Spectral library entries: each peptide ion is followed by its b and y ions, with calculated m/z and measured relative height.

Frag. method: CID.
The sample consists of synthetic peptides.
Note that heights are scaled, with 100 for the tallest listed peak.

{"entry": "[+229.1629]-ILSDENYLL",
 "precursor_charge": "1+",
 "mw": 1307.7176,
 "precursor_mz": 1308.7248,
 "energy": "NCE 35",
 "mz": [456.338, 543.370, 658.397, 787.440, 901.483, 966.478, 1064.546, 1177.630],
 "abundance": [8, 5, 46, 20, 42, 2, 100, 97],
 "annotation": ["b2", "b3", "b4", "b5", "b6", "y8", "b7", "b8"]}

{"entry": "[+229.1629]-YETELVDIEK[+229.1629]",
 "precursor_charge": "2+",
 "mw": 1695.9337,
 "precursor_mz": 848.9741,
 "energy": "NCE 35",
 "mz": [376.276, 393.234, 505.318, 522.276, 618.402, 623.324, 733.429, 752.366, 832.498, 865.450, 945.582, 964.519, 1074.624, 1079.546, 1175.672, 1192.630, 1304.715, 1321.672],
 "abundance": [26, 11, 21, 22, 91, 11, 45, 51, 32, 36, 22, 37, 11, 100, 22, 17, 14, 17],
 "annotation": ["y1", "b1", "y2", "b2", "y3", "b3", "y4", "b4", "y5", "b5", "y6", "b6", "y7", "b7", "y8", "b8", "y9", "b9"]}

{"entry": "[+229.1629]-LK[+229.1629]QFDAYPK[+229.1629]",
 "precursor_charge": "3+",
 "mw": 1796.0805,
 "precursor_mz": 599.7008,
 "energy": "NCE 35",
 "mz": [237.168, 343.254, 350.760, 376.276, 414.789, 473.328, 488.323, 545.837, 581.355, 636.392, 662.887, 707.429, 727.924, 822.456, 969.524, 1090.666, 1161.703, 1324.767],
 "abundance": [2, 2, 3, 4, 7, 43, 10, 100, 18, 5, 41, 28, 7, 13, 2, 1, 1, 3],
 "annotation": ["y2++", "b1", "b2++", "y1", "b3++", "y2", "b4++", "b5++", "b6++", "y3", "b7++", "y4", "y8++", "y5", "y6", "b5", "b6", "b7"]}

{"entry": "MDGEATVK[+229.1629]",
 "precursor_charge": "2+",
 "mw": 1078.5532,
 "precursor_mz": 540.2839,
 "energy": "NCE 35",
 "mz": [247.075, 304.096, 376.276, 388.739, 417.250, 433.139, 474.764, 475.344, 504.176, 576.392, 605.224, 647.429, 704.292, 776.472, 833.493, 948.520],
 "abundance": [4, 3, 100, 2, 5, 20, 4, 52, 21, 53, 14, 41, 29, 2, 8, 1],
 "annotation": ["b2", "b3", "y1", "y5++", "y6++", "b4", "y7++", "y2", "b5", "y3", "b6", "y4", "b7", "y5", "y6", "y7"]}

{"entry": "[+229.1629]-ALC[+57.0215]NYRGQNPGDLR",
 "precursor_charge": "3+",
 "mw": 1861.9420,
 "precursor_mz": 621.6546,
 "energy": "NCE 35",
 "mz": [288.203, 301.207, 414.291, 557.304, 574.322, 653.830, 688.365, 730.867, 788.380, 844.922, 856.427],
 "abundance": [64, 2, 2, 3, 2, 5, 3, 2, 100, 3, 3],
 "annotation": ["y2", "b1", "b2", "y5", "b3", "b9++", "b4", "b11++", "b12++", "b13++", "y8"]}

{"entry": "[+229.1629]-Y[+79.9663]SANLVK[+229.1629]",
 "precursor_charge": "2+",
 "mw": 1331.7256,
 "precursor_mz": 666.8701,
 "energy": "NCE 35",
 "mz": [376.276, 473.200, 475.344, 560.232, 588.428, 631.269, 702.471, 745.312, 773.508, 858.396, 860.540, 957.464],
 "abundance": [100, 20, 41, 9, 56, 17, 15, 22, 11, 39, 36, 83],
 "annotation": ["y1", "b1", "y2", "b2", "y3", "b3", "y4", "b4", "y5", "b5", "y6", "b6"]}

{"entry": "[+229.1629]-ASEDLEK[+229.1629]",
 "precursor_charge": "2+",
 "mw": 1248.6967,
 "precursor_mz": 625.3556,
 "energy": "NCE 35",
 "mz": [301.207, 367.218, 376.276, 388.239, 505.318, 517.282, 618.402, 632.309, 733.429, 745.393, 862.472, 874.436, 949.504],
 "abundance": [18, 1, 57, 8, 16, 32, 100, 63, 24, 13, 10, 41, 33],
 "annotation": ["b1", "y4++", "y1", "b2", "y2", "b3", "y3", "b4", "y4", "b5", "y5", "b6", "y6"]}

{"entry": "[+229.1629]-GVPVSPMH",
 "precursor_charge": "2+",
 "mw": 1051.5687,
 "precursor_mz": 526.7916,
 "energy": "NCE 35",
 "mz": [156.077, 287.117, 384.170, 386.260, 471.202, 483.313, 570.270, 582.381, 667.323, 669.413, 766.392, 897.507],
 "abundance": [25, 9, 43, 32, 14, 5, 2, 20, 17, 76, 4, 100],
 "annotation": ["y1", "y2", "y3", "b2", "y4", "b3", "y5", "b4", "y6", "b5", "y7", "b7"]}

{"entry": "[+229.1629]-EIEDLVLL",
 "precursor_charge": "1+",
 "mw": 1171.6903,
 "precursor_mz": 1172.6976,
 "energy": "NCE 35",
 "mz": [359.213, 472.297, 601.339, 716.366, 829.450, 928.519, 1041.603],
 "abundance": [2, 3, 6, 47, 49, 100, 71],
 "annotation": ["b1", "b2", "b3", "b4", "b5", "b6", "b7"]}

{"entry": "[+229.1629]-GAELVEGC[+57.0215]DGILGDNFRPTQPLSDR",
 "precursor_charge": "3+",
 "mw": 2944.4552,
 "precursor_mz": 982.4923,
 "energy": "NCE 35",
 "mz": [358.229, 487.271, 587.315, 600.355, 608.825, 699.424, 715.373, 723.360, 751.871, 808.413, 828.466, 885.488, 893.466, 913.474, 950.979, 1017.002, 1045.519, 1059.505, 1069.575, 1116.052, 1124.027, 1160.546, 1173.561, 1180.081, 1217.567, 1230.103, 1294.624, 1328.666, 1330.651, 1386.179, 1443.735, 1615.783],
 "abundance": [5, 29, 17, 26, 5, 33, 5, 5, 7, 5, 36, 24, 100, 38, 7, 7, 5, 40, 2, 10, 14, 95, 12, 14, 10, 17, 7, 2, 19, 83, 10, 26],
 "annotation": ["b2", "b3", "y5", "b4", "y10++", "b5", "y6", "y12++", "y13++", "y14++", "b6", "b7", "y16++", "y8", "y17++", "b17++", "b8", "y19++", "y9", "b19++", "y20++", "b9", "y21++", "b20++", "b10", "y22++", "y23++", "b23++", "b11", "b24++", "b12", "b14"]}

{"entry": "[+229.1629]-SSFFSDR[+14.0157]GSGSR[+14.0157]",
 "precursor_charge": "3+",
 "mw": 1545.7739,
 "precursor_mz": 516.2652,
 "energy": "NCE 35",
 "mz": [189.135, 276.167, 317.202, 324.183, 333.188, 381.696, 404.234, 420.220, 425.212, 477.242, 498.746, 535.777, 551.303, 564.288, 572.281, 607.804, 615.797, 636.315, 647.358, 679.831, 698.371, 785.403, 900.430],
 "abundance": [15, 2, 6, 100, 8, 7, 10, 13, 6, 75, 42, 8, 36, 5, 10, 6, 25, 13, 6, 37, 25, 11, 63],
 "annotation": ["y1", "y2", "b1", "y6++", "y3", "y7++", "b2", "y4", "y8++", "y5", "y9++", "b7++", "b3", "b8++", "y10++", "b9++", "y11++", "b10++", "y6", "b11++", "b4", "b5", "b6"]}

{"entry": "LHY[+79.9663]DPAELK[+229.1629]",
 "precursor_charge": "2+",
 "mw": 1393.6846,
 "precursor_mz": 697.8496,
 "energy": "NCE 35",
 "mz": [251.150, 345.223, 376.276, 489.360, 494.180, 609.207, 618.402, 641.308, 689.440, 706.260, 777.297, 786.492, 901.519, 906.339, 1019.423, 1144.549],
 "abundance": [19, 2, 31, 25, 21, 69, 17, 50, 50, 2, 9, 100, 29, 16, 22, 47],
 "annotation": ["b2", "y4++", "y1", "y2", "b3", "b4", "y3", "y8++", "y4", "b5", "b6", "y5", "y6", "b7", "b8", "y7"]}